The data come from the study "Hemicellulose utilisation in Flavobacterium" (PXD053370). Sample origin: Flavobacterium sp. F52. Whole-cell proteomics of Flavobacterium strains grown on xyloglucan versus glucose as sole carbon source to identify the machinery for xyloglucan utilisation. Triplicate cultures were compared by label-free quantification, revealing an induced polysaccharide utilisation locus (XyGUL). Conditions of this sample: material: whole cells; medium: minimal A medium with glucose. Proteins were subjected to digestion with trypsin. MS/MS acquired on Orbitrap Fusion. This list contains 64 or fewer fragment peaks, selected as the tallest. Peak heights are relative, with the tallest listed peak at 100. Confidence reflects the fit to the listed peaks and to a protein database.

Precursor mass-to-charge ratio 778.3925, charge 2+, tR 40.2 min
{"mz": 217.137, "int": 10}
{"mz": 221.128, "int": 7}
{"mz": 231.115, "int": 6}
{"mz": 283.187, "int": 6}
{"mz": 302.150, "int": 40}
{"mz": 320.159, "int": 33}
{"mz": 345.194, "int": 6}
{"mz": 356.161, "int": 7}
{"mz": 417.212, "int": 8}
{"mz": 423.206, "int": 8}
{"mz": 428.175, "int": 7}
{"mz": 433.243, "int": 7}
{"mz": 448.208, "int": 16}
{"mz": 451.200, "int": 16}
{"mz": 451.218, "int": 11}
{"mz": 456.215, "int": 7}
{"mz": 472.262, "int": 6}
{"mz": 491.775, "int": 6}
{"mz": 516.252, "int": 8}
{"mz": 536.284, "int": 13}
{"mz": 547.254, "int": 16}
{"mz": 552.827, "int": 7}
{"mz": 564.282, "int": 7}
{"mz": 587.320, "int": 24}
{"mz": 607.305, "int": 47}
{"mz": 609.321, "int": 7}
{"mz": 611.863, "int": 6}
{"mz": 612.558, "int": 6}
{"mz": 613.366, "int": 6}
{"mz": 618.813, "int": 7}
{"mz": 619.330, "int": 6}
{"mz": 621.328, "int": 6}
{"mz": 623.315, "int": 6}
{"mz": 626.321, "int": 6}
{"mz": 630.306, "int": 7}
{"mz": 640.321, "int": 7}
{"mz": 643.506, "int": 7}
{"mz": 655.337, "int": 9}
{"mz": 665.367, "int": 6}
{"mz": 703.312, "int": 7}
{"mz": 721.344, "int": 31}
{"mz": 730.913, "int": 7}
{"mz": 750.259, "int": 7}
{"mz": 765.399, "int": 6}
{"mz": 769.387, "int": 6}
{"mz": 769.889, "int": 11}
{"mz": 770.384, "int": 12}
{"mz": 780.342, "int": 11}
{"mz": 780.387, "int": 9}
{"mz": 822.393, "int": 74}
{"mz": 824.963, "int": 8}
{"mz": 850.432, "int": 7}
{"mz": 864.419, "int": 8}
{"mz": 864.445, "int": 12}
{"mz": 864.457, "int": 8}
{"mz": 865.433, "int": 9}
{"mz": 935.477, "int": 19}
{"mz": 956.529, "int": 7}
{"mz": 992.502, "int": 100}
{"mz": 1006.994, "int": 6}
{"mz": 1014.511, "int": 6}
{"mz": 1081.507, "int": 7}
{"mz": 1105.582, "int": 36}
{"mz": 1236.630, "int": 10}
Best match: FTAMLGITNPTDFK
Assignment confidence: favoured, 65%
Other candidates: FTAMLGLTNPTDFK, outside chance, 30%
Interpreted peaks (best match):
ion	m/z
a2	221.13
b2-H2O	231.12
b3-H2O	302.15
b3	320.16
internal TAML	417.21
a4	423.21
internal NPTD	428.18
b4	451.20
a5	536.28
b5	564.28
y5	607.31
y11++	618.81
y6	721.34
prec-H2O++	769.39
prec-NH3++	769.89
prec-NH3++ isotope	770.38
y7	822.39
y8	935.48
y9	992.50
y10	1105.58
y11	1236.63